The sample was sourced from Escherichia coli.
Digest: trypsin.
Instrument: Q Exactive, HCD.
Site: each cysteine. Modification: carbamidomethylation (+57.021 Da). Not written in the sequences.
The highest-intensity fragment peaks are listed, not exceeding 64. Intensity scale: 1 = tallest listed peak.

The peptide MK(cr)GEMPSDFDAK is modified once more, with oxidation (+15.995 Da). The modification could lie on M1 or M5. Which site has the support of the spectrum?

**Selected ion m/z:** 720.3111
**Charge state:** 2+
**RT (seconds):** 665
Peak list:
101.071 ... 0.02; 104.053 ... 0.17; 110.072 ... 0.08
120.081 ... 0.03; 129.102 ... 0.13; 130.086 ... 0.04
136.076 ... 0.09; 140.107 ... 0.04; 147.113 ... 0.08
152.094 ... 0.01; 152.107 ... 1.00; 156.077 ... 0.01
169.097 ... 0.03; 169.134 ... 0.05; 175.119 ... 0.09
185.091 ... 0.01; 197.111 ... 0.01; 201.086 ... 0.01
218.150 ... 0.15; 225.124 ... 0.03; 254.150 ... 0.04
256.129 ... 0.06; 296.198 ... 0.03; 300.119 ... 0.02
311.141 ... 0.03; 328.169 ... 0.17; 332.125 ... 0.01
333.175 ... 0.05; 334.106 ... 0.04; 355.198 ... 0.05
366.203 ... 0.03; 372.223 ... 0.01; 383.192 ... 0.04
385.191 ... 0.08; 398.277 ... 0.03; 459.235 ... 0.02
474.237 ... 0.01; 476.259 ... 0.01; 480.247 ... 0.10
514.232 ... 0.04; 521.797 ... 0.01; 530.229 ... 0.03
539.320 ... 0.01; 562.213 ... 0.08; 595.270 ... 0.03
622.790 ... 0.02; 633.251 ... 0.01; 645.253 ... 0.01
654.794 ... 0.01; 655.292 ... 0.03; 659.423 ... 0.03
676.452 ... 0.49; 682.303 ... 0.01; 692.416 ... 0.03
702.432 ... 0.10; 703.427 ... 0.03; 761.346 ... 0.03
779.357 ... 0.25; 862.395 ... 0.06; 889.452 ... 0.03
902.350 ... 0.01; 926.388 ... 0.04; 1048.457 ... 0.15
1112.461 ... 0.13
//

Site assignment: M5 (MK(cr)GEM(ox)PSDFDAK). b2 at 328.169, b3 at 385.191 and y10 at 1112.461 can be explained by M5 but not by M1.

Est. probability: 99%
Fragment matches: 779.357 y7, 104.053 immonium M, 328.169 b2, 1048.457 y10-CH4SO, 218.150 y2, 1112.461 y10, 129.102 y1-H2O, 480.247 y4, 147.113 y1, 562.213 internal-PSDFD, 385.191 b3, 862.395 y8-CH4SO, 333.175 y3, 130.086 y1-NH3, 926.388 y8, 383.192 internal-K(cr)GE, 334.106 internal-GEM(ox), 514.232 b4, 311.141 b2-NH3, 120.081 immonium F, 530.229 internal-K(cr)GEM(ox), 761.346 y7-H2O, 595.270 y5, 622.790 y11-CH4SO(2+), 300.119 internal-PSD, 682.303 y6, 332.125 internal-M(ox)PS, 633.251 internal-PSDFDA, 654.794 y11(2+)